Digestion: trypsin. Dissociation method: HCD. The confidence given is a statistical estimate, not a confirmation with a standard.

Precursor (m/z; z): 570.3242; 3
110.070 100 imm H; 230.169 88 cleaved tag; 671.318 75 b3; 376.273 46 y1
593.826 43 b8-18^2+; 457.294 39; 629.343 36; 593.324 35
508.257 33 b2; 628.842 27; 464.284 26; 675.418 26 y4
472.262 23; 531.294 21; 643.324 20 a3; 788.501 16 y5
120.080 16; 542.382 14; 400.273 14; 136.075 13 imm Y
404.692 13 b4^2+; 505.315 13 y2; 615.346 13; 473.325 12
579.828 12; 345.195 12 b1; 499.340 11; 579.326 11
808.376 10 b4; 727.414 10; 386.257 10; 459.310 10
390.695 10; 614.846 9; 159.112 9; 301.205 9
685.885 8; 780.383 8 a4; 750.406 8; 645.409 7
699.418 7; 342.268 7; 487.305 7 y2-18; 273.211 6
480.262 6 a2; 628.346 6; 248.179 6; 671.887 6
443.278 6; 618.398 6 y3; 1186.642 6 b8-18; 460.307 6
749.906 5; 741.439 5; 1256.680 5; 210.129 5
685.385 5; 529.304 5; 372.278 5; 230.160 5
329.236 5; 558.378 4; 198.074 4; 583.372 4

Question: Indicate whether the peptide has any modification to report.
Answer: Yep: a TMT 6/10/11-plex tag on the N-terminus and a TMT 6/10/11-plex tag on K10.

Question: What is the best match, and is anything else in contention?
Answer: [TMT6plex]-DYYHILGIEK[TMT6plex]
Reliability: 0.99

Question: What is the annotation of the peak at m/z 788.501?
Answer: m/z 788.501 corresponds to y5, i.e. the last 5 residues (LGIEK), charge 1+.